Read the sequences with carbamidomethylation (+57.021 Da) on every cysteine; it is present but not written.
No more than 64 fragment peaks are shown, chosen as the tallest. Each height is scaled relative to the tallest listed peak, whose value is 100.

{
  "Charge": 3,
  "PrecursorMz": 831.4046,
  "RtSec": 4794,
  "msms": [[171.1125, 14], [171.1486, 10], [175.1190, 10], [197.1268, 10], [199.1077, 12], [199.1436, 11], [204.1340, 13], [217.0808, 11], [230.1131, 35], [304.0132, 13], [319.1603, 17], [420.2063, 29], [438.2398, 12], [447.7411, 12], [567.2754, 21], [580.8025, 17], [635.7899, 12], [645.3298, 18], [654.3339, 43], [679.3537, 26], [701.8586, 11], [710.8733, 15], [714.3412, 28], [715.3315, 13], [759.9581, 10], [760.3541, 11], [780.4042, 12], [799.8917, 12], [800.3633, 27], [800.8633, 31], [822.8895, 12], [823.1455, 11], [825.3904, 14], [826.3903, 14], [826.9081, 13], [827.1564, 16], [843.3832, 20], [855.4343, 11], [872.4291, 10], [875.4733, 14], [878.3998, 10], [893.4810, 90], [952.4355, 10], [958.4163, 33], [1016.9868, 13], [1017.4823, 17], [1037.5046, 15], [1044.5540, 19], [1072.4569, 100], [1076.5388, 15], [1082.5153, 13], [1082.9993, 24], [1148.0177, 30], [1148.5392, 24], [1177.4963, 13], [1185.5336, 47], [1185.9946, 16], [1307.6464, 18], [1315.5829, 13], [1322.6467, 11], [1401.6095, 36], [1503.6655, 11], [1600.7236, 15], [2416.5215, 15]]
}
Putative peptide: GKEQHVTLPTSEINDEFFTDGK, 0.99
Formula: C109H166N28O39 | Calculated mass: 2491.1867 Da | Share of listed intensity explained: 60% | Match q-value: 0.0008 | Protein: Glutamine synthetase (glnA, A0A9E4P6V7) | Location: 26-47 | Residues the ladder does not order: G1-V6, P9-T10, S11-E12, G21-K22
Assignments: 1072.4569 -> y9; 893.4810 -> b8; 1185.5336 -> y10; 654.3339 -> b12^2; 1401.6095 -> y12; 958.4163 -> y8; 800.8633 -> y14^2+i; 420.2063 -> y4; 714.3412 -> y6; 800.3633 -> y14^2; 679.3537 -> b6; 567.2754 -> y5; 843.3832 -> y7; 645.3298 -> b12-H2O^2; 1307.6464 -> b12; 1017.4823 -> y18-NH3^2+i; 580.8025 -> b11-H2O^2; 319.1603 -> y3; 710.8733 -> b13^2; 171.1125 -> int. PT-CO; 875.4733 -> b8-H2O; 825.3904 -> precursor-H2O^3; 204.1340 -> y2; 1016.9868 -> y18-NH3^2; 780.4042 -> b7; 438.2398 -> b8-H2O^2; 199.1077 -> int. PT; 701.8586 -> b13-H2O^2; 217.0808 -> int. SE

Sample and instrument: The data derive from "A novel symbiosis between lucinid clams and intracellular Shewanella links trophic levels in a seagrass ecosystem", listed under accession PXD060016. Metaproteomic study of gill tissue from the lucinid clam Loripes orbiculatus collected in intertidal seagrass meadows at two sites, characterising the sulfur-oxidizing symbiont and a novel intracellular Shewanella symbiont. Twenty specimens (10 per site) were analysed. Proteins were cut into peptides with trypsin. Acquisition: HCD on Q Exactive HF.